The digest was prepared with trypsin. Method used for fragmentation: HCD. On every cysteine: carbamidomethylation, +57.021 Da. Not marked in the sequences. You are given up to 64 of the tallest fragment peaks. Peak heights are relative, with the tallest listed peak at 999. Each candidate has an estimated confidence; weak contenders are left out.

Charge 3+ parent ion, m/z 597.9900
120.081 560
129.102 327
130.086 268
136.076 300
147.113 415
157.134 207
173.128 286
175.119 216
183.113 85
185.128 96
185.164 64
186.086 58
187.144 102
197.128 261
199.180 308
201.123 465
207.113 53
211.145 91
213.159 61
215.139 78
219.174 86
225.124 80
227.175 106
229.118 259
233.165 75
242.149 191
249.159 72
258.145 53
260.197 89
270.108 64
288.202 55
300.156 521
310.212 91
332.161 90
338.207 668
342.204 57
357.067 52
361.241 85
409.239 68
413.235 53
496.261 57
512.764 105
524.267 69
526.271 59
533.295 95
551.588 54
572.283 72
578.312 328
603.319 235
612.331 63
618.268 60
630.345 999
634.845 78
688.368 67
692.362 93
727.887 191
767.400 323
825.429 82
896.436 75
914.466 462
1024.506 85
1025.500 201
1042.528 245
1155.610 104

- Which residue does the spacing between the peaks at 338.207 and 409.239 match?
  Observed 71.032, residue mass 71.037, matched to alanine (A).

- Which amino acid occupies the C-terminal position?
  It is lysine (K).

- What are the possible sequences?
  (-17.03)-QLLADIIQFHPGDTLK [99%]

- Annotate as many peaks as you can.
  imm(F) = 120.081 | y1-H2O = 129.102 | y1-NH3 = 130.086 | y1 = 147.113 | int LA-CO = 157.134 | int LA = 185.128 | int TL-CO = 187.144 | a2 = 197.128 | int LL-CO = 199.180 | int DI-CO = 201.123 | b2-H2O = 207.113 | int TL = 215.139 | b2 = 225.124 | int LL = 227.175 | int DI = 229.118 | int IQ = 242.149 | y5-H2O++ = 258.145 | y2 = 260.197 | int PGD = 270.108 | int LAD = 300.156 | a3 = 310.212 | b3 = 338.207 | int DII = 342.204 | y3 = 361.241 | b4 = 409.239 | int LLAD = 413.235 | y9-H2O++ = 512.764 | b5 = 524.267 | y5 = 533.295 | y10++ = 578.312 | y6-H2O = 612.331 | y6 = 630.345 | y11++ = 634.845 | y12++ = 692.362 | y13++ = 727.887 | y7 = 767.400 | y8 = 914.466 | y9-H2O = 1024.506 | y9-NH3 = 1025.500 | y9 = 1042.528 | y10 = 1155.610

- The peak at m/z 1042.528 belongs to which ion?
  The ion y9 gives the peak at m/z 1042.528; it corresponds to the last 9 residues (QFHPGDTLK), charge 1+.

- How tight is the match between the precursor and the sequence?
  The computed m/z is 597.9928; the error is therefore -4.7 ppm.